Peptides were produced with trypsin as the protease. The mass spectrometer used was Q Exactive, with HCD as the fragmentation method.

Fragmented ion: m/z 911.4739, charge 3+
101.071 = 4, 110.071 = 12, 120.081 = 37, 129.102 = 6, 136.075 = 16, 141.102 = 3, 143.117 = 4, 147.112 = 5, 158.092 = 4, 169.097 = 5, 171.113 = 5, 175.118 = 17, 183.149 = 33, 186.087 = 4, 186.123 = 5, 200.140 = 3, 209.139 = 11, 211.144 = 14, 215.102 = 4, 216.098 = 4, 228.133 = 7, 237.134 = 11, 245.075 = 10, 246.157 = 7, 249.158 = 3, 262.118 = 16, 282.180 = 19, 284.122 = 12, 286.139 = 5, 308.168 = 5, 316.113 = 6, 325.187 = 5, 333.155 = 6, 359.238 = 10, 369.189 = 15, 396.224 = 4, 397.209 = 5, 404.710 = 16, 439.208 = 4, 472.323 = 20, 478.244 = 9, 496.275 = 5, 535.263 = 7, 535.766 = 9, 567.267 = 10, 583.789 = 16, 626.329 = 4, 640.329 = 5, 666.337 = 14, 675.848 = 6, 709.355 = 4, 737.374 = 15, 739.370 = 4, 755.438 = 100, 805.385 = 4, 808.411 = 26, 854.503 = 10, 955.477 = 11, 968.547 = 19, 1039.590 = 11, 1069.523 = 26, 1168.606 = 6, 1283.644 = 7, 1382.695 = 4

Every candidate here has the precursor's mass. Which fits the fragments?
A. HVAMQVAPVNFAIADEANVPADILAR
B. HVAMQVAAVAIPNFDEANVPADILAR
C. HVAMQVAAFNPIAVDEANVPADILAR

C fits best.

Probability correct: 0.99
Ions assigned:
- y7, 755.438
- immonium F, 120.081
- int PI-CO, 183.149
- b10, 1069.523
- b8, 808.411
- y4, 472.323
- int PIA, 282.180
- y9, 968.547
- y1, 175.118
- b11++, 583.789
- int FN, 262.118
- b8++, 404.710
- b7++, 369.189
- b7, 737.374
- int PI, 211.144
- b6, 666.337
- int PAD, 284.122
- immonium H, 110.071
- a2, 209.139
- y10, 1039.590
- b2, 237.134
- b9, 955.477
- b5, 567.267
- y3, 359.238
- y8, 854.503
- int DE, 245.075
- b9++, 478.244
- b10++ isotope, 535.766
- y2, 246.157
- b10++, 535.263
- int QV, 228.133
- y12, 1283.644
- int DEA, 316.113
- int AFN, 333.155
- b13++, 675.848
- b3, 308.168
- int AVD, 286.139
- int PA, 169.097
- int PIAVD, 496.275
- int NPI, 325.187
- b12++, 640.329
- int PADI, 397.209
- int VA, 171.113
- immonium Q, 101.071
- int VD, 215.102
- int AN, 186.087
- y1-NH3, 158.092
- int NPIA, 396.224
- b4, 439.208
- int VA-CO, 143.117
- int QV-CO, 200.140
- int PA-CO, 141.102